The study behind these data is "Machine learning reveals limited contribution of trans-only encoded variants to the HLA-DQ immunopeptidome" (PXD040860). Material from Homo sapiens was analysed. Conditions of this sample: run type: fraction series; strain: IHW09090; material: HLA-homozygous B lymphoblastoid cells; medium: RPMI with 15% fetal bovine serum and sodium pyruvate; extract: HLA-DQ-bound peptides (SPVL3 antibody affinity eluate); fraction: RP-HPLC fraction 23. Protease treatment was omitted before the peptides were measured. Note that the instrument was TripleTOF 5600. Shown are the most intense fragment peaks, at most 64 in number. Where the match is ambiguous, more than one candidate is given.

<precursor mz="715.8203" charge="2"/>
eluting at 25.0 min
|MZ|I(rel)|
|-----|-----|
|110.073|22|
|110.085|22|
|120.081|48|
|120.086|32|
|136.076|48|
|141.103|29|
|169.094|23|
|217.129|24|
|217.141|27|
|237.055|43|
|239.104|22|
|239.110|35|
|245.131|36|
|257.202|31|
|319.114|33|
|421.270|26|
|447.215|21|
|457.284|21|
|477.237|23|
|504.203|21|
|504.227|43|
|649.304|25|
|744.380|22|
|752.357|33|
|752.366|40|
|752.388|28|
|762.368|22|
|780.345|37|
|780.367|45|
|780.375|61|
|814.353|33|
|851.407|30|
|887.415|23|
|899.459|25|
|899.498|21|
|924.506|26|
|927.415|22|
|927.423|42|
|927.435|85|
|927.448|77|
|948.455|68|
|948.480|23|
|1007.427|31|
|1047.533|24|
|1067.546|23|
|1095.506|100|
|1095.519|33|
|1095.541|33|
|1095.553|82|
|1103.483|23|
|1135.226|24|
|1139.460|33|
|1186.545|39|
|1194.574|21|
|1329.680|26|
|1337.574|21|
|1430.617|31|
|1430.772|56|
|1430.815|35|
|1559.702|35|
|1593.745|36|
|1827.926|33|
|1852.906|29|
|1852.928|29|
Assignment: FPPDHYGLPAVCD
Conf.: 99%
Modifications: none | Formula: C66H91N15O19S | Theoretical neutral mass: 1429.6336 Da | Mass error: -5.3 ppm | Share of listed intensity explained: 19% | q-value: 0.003 | Protein: Nuclear receptor coactivator 4 (NCOA4, Q13772) | Protein's organism: Homo sapiens | Precursor neutral mass: 1429.626 Da | Order not fixed by the main ion series: F1-P2, P3-G7, P9-A10
Peak annotations: y2 +CD (237.055), y5 +PAV (504.203), b2 +FP (245.131), b7 (814.353), b8 +L (927.435), b10 +PA (1095.519), b11 +V (1194.574), b12²⁺ +C (649.304), imm(H) (110.073), imm(F) (120.081), imm(Y) (136.076)